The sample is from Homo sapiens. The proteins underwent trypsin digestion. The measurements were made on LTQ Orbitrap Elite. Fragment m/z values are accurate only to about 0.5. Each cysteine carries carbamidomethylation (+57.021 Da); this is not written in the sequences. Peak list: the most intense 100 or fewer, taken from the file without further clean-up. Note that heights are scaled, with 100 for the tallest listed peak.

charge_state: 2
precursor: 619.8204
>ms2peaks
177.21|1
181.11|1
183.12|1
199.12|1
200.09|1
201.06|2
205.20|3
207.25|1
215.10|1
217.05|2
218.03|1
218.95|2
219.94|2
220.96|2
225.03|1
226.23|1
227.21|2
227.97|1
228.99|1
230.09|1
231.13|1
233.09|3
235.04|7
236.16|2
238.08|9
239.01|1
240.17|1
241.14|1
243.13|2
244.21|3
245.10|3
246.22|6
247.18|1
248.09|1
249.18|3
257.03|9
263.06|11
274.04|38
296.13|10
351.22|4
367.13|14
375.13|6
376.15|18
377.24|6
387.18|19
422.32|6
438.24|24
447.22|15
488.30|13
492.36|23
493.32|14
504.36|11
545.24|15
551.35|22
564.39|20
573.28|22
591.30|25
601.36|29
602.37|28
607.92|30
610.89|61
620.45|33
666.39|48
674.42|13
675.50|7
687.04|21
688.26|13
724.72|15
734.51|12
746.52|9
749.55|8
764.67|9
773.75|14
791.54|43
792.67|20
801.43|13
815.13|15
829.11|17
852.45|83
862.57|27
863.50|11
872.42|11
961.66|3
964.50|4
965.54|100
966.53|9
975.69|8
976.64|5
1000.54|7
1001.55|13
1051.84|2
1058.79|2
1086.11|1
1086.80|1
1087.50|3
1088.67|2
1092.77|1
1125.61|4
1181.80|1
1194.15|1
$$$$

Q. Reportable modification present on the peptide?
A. Yes: a heavy SILAC label on R10.

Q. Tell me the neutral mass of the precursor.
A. It comes to 1237.626 Da, via (m/z − 1.00728) × 2.

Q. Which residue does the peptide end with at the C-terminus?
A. R, arginine.

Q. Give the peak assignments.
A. y2 at 238.08; y3 at 367.13; y4 at 438.24; y5 at 551.35; y6 at 666.39; y7 at 852.45; y8 at 965.54; y9 at 1125.61; b2 at 274.04; b3 at 387.18; b4 at 573.28; b6 at 801.43; b7 at 872.42; b8 at 1001.55; a2 at 246.22; a4 at 545.24; precursor-H2O^2 at 610.89; y8 M+1 at 966.53

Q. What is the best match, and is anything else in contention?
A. LCLWDLAEGR(+6.02)
ID confidence: 99%
Runners-up: none

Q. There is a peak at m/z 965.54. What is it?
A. It is y8 at m/z 965.54: the last 8 residues (LWDLAEGR), charge 1+.

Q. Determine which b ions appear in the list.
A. b2, b3, b4, b6, b7 and b8.

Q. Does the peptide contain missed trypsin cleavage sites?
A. No.